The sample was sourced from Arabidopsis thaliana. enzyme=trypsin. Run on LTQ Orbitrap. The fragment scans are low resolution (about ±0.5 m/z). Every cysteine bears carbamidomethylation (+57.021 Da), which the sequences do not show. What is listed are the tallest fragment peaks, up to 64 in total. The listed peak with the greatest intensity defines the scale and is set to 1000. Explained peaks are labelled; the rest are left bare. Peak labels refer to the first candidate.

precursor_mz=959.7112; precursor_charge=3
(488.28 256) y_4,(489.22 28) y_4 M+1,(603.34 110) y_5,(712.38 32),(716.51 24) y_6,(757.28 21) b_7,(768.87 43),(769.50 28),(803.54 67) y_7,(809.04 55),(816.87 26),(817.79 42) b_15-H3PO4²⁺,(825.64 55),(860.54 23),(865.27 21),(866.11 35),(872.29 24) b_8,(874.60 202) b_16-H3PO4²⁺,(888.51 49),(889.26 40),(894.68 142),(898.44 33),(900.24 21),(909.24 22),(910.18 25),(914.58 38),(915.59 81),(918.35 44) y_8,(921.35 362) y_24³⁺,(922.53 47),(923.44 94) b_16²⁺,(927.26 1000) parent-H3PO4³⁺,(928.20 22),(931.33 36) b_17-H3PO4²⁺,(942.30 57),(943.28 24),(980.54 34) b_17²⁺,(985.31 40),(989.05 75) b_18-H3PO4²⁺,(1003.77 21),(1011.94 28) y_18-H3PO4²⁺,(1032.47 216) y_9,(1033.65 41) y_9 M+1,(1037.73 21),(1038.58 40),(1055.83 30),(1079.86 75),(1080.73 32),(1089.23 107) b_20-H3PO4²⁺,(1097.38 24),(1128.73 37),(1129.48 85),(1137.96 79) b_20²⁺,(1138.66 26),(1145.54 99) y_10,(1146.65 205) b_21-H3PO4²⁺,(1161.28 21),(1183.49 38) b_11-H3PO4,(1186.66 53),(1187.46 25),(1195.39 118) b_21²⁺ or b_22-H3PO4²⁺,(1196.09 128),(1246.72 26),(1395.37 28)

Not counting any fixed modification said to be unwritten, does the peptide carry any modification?
Yes, it is modified: phosphorylation on S10 and phosphorylation on S14.

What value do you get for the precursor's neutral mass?
2876.112 Da. Working: subtract the proton mass 1.00728 from the m/z, then multiply by 3.

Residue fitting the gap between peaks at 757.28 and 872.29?
Subtraction gives 115.01, which matches the residue mass of aspartate (D) (115.03).

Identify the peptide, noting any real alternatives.
1. NGHGDFEDLS(ph)ENGS(ph)IINDSLDPTDR (0.99)

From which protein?
Guanine nucleotide exchange factor SPIKE 1 (SPK1, Q8SAB7), residues 373 to 397; the same sequence is also encoded elsewhere (other genes: 3).